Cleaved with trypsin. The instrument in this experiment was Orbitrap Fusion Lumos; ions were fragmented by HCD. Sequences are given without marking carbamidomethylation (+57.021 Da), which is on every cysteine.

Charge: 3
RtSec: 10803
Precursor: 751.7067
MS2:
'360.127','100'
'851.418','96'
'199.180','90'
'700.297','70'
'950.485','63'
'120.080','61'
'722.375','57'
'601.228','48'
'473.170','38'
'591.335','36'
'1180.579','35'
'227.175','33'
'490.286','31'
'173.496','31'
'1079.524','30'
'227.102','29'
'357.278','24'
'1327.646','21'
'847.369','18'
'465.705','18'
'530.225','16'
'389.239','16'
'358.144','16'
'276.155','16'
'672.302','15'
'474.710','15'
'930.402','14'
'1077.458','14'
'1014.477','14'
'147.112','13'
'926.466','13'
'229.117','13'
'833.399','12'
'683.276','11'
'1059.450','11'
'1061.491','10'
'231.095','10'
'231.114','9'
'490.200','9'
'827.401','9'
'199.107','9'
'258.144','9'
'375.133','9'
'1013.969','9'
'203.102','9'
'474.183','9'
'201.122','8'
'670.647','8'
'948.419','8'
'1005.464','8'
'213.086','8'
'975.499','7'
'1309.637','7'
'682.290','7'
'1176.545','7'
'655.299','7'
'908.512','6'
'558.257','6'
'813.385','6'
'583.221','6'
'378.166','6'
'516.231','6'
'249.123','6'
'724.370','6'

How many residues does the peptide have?
19 residues long.

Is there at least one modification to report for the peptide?
No, none to report.

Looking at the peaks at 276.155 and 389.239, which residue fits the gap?
The step is 113.084; leucine or isoleucine (L/I) has residue mass 113.084 and matches it.

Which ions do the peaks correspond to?
y1+ = 147.112, y2+ = 276.155, y3+ = 389.239, y4+ = 490.286, y5+ = 591.335, y6+ = 722.375, y7+ = 851.418, y8+ = 950.485, y9+ = 1079.524, y10+ = 1180.579, y11+ = 1327.646, y17++ = 1013.969, b2+ = 227.175, b7+ = 827.401, b8+ = 926.466, y2-H2O+ = 258.144, y7-H2O+ = 833.399, y11-H2O+ = 1309.637, y17-NH3++ = 1005.464, a2+ = 199.180, int. PE-CO = 199.107, int. EV-CO = 201.122, int. TT = 203.102, int. TE-H2O = 213.086, int. PE = 227.102, int. EV = 229.117, int. TE = 231.095, int. FT-H2O = 231.114, int. FT = 249.123, int. PEM = 358.144, int. MDQ = 375.133, int. FTE = 378.166, int. PEMD = 473.170, int. PEMDQ = 601.228, int. PEMDQV = 700.297, immonium F = 120.080, y17++ iso1 = 1014.477

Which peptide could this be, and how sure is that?
LIPEMDQVFTEVEMTTLEK
ID confidence: confident

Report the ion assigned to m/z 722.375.
You are looking at y6+ at m/z 722.375, which corresponds to the last 6 residues (MTTLEK), charge 1+.

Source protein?
Hypoxia up-regulated protein 1 (Hyou1, Q9JKR6), residues 841 to 859.

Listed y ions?
y1, y2, y3, y4, y5, y6, y7, y8, y9, y10, y11 and y17.

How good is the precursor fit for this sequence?
theoretical_mz=751.7058; error=+1.2 ppm.